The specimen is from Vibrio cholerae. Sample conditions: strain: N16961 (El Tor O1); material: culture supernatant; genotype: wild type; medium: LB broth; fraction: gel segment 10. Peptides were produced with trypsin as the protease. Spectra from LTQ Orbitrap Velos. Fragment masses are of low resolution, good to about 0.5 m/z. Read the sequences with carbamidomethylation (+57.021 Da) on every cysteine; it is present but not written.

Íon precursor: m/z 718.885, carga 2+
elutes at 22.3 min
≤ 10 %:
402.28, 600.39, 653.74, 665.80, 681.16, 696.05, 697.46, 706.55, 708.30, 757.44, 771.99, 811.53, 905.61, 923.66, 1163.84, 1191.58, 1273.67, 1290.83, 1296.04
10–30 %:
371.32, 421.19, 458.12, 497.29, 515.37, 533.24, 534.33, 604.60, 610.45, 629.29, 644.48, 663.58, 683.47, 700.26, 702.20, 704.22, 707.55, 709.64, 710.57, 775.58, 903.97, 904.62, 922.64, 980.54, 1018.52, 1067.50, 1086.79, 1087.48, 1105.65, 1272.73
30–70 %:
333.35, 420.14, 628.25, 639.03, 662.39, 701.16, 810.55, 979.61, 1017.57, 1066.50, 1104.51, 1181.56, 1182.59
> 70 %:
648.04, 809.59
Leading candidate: AAIDSGLFEISSVK
Match confidence: 99%
PTMs: none; Chemical formula: C64H105N15O22; Calculated monoisotopic mass: 1435.7559 Da; Share of listed intensity explained: 74%; Cleavages seen: 13 of 13; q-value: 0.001; Precursor neutral mass: 1435.755 Da; Order not fixed by the main ion series: none
What each peak is:
648.04  y12^2
809.59  y7
420.14  y4
979.61  y9
1181.56  y11
1066.50  y10
1104.51  b11
628.25  b7
1017.57  b10
662.39  y6
1182.59  y11 iso1
333.35  y3
810.55  y7 iso1
1105.65  b11 iso1
922.64  y8
1067.50  y10 iso1
980.54  y9 iso1
610.45  b7-H2O
1018.52  b10 iso1
904.62  b9 or y8-H2O
533.24  y5
1272.73  b13-H2O
421.19  y4 iso1
683.47  y13^2
775.58  b8
458.12  b5
629.29  b7 iso1
497.29  b6-H2O
663.58  y6 iso1
371.32  b4
644.48  y6-H2O
515.37  b6 or y5-H2O
757.44  b8-H2O
1290.83  b13
923.66  y8 iso1
1273.67  b13-H2O iso1
1191.58  b12
402.28  y4-H2O